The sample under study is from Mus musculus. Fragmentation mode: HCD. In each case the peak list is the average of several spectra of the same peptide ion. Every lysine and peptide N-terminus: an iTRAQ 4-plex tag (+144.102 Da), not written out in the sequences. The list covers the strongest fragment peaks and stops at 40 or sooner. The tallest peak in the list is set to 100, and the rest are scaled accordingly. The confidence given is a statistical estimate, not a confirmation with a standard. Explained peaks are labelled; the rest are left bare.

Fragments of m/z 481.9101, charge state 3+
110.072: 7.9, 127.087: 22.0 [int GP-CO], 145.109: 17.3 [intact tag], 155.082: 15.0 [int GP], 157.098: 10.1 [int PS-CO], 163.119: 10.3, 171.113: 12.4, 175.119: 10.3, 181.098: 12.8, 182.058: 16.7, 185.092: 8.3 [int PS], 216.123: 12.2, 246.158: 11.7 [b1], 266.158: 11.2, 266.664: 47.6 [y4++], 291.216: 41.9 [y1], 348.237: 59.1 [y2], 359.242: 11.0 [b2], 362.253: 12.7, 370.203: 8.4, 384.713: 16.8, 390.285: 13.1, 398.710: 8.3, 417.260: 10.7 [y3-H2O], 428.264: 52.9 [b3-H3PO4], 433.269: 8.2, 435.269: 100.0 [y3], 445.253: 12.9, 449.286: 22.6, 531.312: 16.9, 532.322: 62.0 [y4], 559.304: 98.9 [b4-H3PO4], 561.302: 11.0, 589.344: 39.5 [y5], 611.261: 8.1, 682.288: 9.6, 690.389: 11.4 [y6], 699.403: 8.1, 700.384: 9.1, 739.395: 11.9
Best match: TLS(+79.97)MPTGPSGK 99%
Modified residues: phosphorylation on S3 | Elemental formula: C53[13C]6H103N14[15N]2O21PS | Theoretical neutral mass: 1442.7084 Da | Share of listed intensity explained: 70% | Taxon: Mus musculus | Stretches of unproven order: S3-P5